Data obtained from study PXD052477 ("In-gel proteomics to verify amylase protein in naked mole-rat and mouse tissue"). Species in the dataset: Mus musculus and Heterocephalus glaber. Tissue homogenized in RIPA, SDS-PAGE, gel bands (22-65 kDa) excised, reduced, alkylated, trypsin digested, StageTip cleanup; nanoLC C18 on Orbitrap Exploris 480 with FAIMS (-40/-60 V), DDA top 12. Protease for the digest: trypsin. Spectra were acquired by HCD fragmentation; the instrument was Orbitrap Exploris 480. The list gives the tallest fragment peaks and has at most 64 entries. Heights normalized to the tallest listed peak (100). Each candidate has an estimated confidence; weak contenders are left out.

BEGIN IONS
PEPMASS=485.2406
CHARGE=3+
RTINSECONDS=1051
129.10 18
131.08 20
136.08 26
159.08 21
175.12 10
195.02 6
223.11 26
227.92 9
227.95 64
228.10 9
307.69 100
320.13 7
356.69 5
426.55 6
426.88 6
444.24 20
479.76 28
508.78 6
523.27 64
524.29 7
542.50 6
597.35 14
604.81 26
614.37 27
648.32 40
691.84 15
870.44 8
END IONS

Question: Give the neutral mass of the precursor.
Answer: Result 1452.700 Da; calc: (m/z − 1.00728) × 3.

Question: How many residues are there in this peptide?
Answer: 14 residues in total.

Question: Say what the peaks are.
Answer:
- 175.12: y1 +R
- 614.37: y5
- 307.69: y5²⁺
- 444.24: y8²⁺ +SAD
- 479.76: y9²⁺ +A
- 523.27: y10²⁺ +S
- 604.81: y11²⁺ +Y
- 648.32: y12²⁺ +S
- 691.84: y13²⁺ +S
- 159.08: b2 +AS
- 597.35: y5-NH3
- 356.69: y6-NH3²⁺
- 870.44: y8-NH3
- 228.10: b3-H2O
- 131.08: a2
- 136.08: Y immonium

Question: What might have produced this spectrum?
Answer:
#1 ASSYSASADPSRVR [99%]

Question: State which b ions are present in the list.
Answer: b2.

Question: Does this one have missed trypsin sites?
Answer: Missed cleavage count: 1; located after R12.

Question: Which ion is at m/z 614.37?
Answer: m/z 614.37 corresponds to y5, i.e. the last 5 residues (PSRVR), charge 1+.

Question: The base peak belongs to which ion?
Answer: At m/z 307.69 the ion is y5²⁺, which denotes the last 5 residues (PSRVR), charge 2+.